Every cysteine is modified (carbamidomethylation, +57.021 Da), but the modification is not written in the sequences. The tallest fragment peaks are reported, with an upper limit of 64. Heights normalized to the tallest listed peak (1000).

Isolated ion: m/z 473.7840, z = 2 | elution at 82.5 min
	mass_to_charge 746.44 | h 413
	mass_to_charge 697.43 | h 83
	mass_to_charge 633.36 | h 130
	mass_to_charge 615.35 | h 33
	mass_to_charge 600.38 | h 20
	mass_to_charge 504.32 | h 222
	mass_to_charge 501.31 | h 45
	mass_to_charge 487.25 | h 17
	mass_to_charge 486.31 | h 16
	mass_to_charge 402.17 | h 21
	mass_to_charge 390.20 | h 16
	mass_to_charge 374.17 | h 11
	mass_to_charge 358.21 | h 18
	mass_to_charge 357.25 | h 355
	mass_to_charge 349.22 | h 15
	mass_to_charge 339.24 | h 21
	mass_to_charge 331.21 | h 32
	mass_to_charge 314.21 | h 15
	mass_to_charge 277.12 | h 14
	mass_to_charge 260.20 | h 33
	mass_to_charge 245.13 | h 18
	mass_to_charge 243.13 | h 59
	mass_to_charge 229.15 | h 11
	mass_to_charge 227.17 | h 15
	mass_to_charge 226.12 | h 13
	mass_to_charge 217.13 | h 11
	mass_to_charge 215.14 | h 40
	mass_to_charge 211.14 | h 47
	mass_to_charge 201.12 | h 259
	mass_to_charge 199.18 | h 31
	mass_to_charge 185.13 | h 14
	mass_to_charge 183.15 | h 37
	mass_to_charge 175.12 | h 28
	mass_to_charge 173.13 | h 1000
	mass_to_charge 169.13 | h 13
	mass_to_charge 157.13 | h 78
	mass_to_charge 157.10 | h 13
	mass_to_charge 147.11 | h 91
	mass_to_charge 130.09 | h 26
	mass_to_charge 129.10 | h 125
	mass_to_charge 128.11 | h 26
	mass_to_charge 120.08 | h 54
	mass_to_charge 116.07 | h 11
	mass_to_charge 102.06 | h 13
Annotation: 147.11 y1; 260.20 y2; 357.25 y3; 504.32 y4; 633.36 y5; 746.44 y6; 201.12 b2; 314.21 b3; 129.10 y1-H2O; 130.09 y1-NH3; 339.24 y3-H2O; 486.31 y4-H2O; 615.35 y5-H2O; 173.13 a2; 183.15 PL-CO internal; 199.18 LL-CO internal; 211.14 PL internal; 215.14 LE-CO internal; 217.13 FP-CO internal; 227.17 LL internal; 243.13 LE internal; 245.13 FP internal; 277.12 EF internal; 358.21 FPL internal; 374.17 EFP internal; 390.20 LEF internal; 487.25 LEFP internal; 102.06 imm. E; 120.08 imm. F
Assignment: SLLEFPLK - confident
Calculated mass: 945.5535 Da | Precursor mass error: -0.1 ppm | Intensity explained: 88% | Backbone bonds with an ion: 6 of 7 | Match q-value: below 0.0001 | From protein: CCR4-NOT transcription complex subunit 1-like (AXG93_4421s1330, A0A176WFJ4) | Residues: 447-454

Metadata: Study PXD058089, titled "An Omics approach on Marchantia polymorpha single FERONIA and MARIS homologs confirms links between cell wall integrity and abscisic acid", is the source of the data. The sample comes from Marchantia polymorpha. The sample: run type: fraction series; material: thallus with rhizoids; pooled conditions: Tak-1, Tak-2, Mpfer-1, Mpmri-1; extract: strong cation exchange fractionation; fraction: SCX fraction 8. Digestion: trypsin. Spectra were acquired by HCD fragmentation; the instrument was Q Exactive Plus.